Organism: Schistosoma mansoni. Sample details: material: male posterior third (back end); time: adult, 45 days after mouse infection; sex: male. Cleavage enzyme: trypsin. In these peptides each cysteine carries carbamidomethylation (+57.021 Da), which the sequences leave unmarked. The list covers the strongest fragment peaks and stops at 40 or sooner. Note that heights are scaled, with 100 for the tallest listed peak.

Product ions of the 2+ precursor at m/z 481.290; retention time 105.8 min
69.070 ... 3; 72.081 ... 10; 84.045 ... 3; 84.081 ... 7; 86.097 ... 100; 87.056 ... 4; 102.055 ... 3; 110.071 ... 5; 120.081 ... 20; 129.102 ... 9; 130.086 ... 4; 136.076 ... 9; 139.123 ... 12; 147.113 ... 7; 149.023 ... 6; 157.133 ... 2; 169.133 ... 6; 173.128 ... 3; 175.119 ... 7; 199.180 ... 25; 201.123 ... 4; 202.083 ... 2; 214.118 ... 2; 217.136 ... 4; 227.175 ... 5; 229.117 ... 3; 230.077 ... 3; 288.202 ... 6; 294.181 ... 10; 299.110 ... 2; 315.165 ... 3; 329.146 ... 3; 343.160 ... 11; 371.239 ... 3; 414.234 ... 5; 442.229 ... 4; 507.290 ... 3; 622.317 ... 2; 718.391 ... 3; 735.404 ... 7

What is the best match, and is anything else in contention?
IILDNVFK [confident]

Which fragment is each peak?
147.113	y1
294.181	y2
507.290	y4
622.317	y5
735.404	y6
227.175	b2
129.102	y1-H2O
130.086	y1-NH3
199.180	a2
201.123	LD-CO internal
202.083	DN-CO internal
214.118	NV internal
229.117	LD internal
230.077	DN internal
329.146	DNV internal
343.160	LDN internal
442.229	LDNV internal
72.081	immonium V
84.081	immonium K-NH3
86.097	immonium L/I
87.056	immonium N
120.081	immonium F

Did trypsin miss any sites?
The peptide contains none.

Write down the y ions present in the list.
y1, y2, y4, y5 and y6.

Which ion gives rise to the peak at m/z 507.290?
The ion y4 accounts for m/z 507.290: the last 4 residues (NVFK), charge 1+.